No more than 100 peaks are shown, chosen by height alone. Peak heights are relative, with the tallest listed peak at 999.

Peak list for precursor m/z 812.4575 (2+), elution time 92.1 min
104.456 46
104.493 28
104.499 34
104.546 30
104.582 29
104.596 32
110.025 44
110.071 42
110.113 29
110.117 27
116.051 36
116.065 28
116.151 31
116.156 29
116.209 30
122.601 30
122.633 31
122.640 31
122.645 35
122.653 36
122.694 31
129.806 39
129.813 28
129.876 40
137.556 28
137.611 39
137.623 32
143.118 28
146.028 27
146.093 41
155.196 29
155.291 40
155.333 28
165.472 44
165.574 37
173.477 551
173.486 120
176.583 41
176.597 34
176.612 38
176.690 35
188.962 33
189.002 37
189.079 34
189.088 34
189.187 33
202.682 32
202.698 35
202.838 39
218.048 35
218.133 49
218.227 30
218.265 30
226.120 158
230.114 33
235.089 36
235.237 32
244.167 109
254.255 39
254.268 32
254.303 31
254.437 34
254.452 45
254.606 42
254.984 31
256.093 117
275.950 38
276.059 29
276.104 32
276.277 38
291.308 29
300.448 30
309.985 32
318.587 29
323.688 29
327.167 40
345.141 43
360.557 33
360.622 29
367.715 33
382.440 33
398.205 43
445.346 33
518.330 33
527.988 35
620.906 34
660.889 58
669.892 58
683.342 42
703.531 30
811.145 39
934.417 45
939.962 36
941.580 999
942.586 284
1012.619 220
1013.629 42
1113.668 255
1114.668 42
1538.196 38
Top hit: GIDPQTAPGVLSILSR, probability 0.90
Mods: none; Calculated monoisotopic mass: 1622.8992 Da; Mass error: +0.8 ppm; Explained intensity: 38%; Bond coverage: 4 of 15; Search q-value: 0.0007; Protein: Lipoprotein releasing system, permease protein (DVU_2375, Q729H6); Residues: 116-131; Species: Nitratidesulfovibrio vulgaris; Residues the ladder does not order: G1-D3, P4-Q5, P8-R16
Fragment assignments: 143.118 [a2+], 226.120 [internal APG], 327.167 [internal PQT], 398.205 [internal PQTA], 660.889 [y13-H2O++], 669.892 [y13++], 683.342 [b7+], 941.580 [y9+], 942.586 [y9+ 13C], 1012.619 [y10+], 1013.629 [y10+ 13C], 1113.668 [y11+], 1114.668 [y11+ 13C]

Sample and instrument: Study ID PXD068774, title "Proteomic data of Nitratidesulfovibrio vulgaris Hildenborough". The material is from Nitratidesulfovibrio vulgaris str. Hildenborough. Sample conditions: strain: Hildenborough DSM 644; material: whole cell pellet; treatment: no sulfamethoxazole; dose: 0 µM; medium: hydrogen, acetate, sulfate; time: day 31, late stationary phase; extract: tryptic digest of crude extract. The protease here was trypsin. Acquisition: HCD on Orbitrap Fusion.